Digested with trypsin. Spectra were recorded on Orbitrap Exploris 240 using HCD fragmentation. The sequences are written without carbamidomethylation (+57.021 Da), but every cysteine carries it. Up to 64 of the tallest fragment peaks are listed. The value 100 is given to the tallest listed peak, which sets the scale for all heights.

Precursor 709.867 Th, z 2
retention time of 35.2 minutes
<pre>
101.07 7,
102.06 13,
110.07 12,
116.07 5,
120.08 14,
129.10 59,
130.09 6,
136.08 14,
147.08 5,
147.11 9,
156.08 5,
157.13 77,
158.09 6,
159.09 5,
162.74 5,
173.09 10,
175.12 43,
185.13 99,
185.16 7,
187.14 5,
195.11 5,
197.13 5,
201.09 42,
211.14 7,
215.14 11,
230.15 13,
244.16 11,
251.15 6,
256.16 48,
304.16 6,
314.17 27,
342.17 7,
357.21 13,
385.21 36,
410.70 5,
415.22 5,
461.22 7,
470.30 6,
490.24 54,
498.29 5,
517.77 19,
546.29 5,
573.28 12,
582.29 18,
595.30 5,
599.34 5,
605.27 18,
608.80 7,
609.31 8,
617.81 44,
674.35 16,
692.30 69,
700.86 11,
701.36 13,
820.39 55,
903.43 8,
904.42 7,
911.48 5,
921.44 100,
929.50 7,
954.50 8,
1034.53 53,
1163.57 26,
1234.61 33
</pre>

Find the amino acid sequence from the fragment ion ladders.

Neutral precursor mass: 1417.719 Da, from m/z 709.867 at charge 2+.

Stepping through the y ions from the C-terminus, beginning from water plus a proton (19.018):
y1 175.12: +156.10 = R
y2 304.16: +129.04 = E
y3 490.24: +186.08 = W
y4 605.27: +115.03 = D
y5 692.30: +87.03 = S
y6 820.39: +128.09 = K
y7 921.44: +101.05 = T
y8 1034.53: +113.09 = L/I
y9 1163.57: +129.04 = E
y10 1234.61: +71.04 = A
Last y -> MH+ (whole peptide): 184.12 = tentatively A + L/I, order unknown

Starting from a proton (1.007), the b series reads from the N-terminus:
b2 185.13: +184.12 = tentatively A + L/I, order unknown
b3 256.16: +71.03 = A
b4 385.21: +129.05 = E
b5 498.29: +113.08 = L/I
b6 599.34: +101.05 = T
b 929.50: +330.16 = an unread stretch
(MH+ - H2O) less the final b ion: 471.22 = an unread stretch

Putting the steps together: <184.12>AELTKSDWER. This is not a full sequence. Any L could be I.

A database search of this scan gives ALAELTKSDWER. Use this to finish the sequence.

AL weighs 184.121, for the gap of 184.12.
The peptide's calculated mass is 1417.720 Da.

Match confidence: secure, 99%
Fragment matches:
175.12 → y(1)
304.16 → y(2)
490.24 → y(3)
605.27 → y(4)
692.30 → y(5)
820.39 → y(6)
410.70 → y(6)^2
921.44 → y(7)
461.22 → y(7)^2
1034.53 → y(8)
517.77 → y(8)^2
1163.57 → y(9)
582.29 → y(9)^2
1234.61 → y(10)
617.81 → y(10)^2
674.35 → y(11)^2
185.13 → b(2)
256.16 → b(3)
385.21 → b(4)
498.29 → b(5)
599.34 → b(6)
929.50 → b(9)
158.09 → y(1)-NH3
903.43 → y(7)-H2O
904.42 → y(7)-NH3
573.28 → y(9)-H2O^2
608.80 → y(10)-H2O^2
911.48 → b(9)-H2O
157.13 → a(2)
357.21 → a(4)
470.30 → a(5)
700.86 → parent-H2O^2
701.36 → parent-NH3^2
173.09 → AE-CO internal
187.14 → LT-CO internal
197.13 → LT-H2O internal
201.09 → AE internal
215.14 → LT internal
230.15 → TK internal
314.17 → LAE internal
415.22 → AELT internal
102.06 → Imm-E
159.09 → Imm-W
609.31 → y(10)-H2O^2+i